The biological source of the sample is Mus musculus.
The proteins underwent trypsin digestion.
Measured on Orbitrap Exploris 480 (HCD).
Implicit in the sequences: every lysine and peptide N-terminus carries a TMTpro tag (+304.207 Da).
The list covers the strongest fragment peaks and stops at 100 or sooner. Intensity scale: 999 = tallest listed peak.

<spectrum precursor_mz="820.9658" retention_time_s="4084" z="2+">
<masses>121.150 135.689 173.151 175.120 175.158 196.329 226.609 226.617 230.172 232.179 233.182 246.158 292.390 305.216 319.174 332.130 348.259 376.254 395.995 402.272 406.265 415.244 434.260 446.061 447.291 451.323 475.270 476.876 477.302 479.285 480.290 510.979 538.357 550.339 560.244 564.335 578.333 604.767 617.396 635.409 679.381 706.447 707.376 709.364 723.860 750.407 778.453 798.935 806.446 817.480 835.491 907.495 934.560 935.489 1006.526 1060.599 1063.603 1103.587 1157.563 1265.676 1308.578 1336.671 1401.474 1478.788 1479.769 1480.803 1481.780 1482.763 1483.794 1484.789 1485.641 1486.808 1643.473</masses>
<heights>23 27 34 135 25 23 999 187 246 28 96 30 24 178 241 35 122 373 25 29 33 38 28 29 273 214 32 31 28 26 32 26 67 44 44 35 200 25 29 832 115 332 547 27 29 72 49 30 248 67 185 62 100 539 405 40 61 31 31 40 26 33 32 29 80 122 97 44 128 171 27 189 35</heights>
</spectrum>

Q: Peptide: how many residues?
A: The peptide is 10 residues long.

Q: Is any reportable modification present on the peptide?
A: No modifications to list.

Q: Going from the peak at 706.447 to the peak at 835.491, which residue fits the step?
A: Spacing 129.044 -> glutamate (E), residue mass 129.043.

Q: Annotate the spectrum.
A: 305.216 (whole tag) | 332.130 (internal AME) | 348.259 (a1) | 376.254 (b1) | 447.291 (b2) | 451.323 (y1) | 538.357 (y2) | 550.339 (a3) | 578.333 (b3) | 617.396 (y3-H2O) | 635.409 (y3) | 679.381 (a4) | 706.447 (y4) | 707.376 (b4) | 778.453 (a5) | 806.446 (b5) | 817.480 (y5-H2O) | 835.491 (y5) | 907.495 (a6) | 934.560 (y6) | 935.489 (b6) | 1006.526 (b7) | 1063.603 (y7) | 1103.587 (b8) | 1265.676 (y9)

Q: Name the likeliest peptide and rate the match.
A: AAMEVEAPSK, probability 0.99